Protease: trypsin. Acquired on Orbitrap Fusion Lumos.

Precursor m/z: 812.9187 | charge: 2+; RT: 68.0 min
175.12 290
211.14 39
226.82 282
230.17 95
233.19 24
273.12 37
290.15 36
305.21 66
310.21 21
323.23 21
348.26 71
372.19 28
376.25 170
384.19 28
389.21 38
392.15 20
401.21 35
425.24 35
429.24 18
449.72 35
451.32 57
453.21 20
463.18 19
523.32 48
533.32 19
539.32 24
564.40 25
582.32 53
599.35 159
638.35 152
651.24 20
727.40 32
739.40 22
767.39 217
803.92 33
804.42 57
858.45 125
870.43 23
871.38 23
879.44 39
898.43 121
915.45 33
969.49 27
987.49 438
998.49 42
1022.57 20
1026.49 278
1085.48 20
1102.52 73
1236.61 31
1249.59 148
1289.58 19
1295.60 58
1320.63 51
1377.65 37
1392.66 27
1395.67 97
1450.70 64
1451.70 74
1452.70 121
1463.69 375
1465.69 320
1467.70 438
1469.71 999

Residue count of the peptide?
Its length is 11 residues.

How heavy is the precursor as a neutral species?
Mass (neutral) 1623.823 Da, computed as (m/z − 1.00728) × 2.

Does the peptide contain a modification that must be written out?
Yes, a TMTpro tag on the N-terminus and deamidation on N3.

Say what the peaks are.
* 175.12 = y1
* 290.15 = y2
* 389.21 = y3
* 599.35 = y5
* 727.40 = y6
* 858.45 = y7
* 987.49 = y8
* 1102.52 = y9
* 1249.59 = y10
* 376.25 = b1
* 523.32 = b2
* 638.35 = b3
* 767.39 = b4
* 898.43 = b5
* 1026.49 = b6
* 1236.61 = b8
* 273.12 = y2-NH3
* 372.19 = y3-NH3
* 582.32 = y5-NH3
* 969.49 = y8-H2O
* 1085.48 = y9-NH3
* 348.26 = a1
* 739.40 = a4
* 870.43 = a5
* 998.49 = a6
* 803.92 = p-H2O 2+
* 211.14 = internal PI
* 310.21 = internal PIV
* 392.15 = internal FN[Deamidated]E
* 425.24 = internal PIVD
* 305.21 = tag ion
* 804.42 = p-H2O 2+ M+1

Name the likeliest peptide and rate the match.
[TMTpro]-AFN[Deamidated]EMQPIVDR (prob. 99%)

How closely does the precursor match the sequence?
theoretical_mz=812.9198; error=-1.4 ppm.

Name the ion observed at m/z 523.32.
m/z 523.32 is identified as b2, representing the first 2 residues (AF), charge 1+.

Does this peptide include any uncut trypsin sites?
No site was missed.

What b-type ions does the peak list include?
b1, b2, b3, b4, b5, b6 and b8.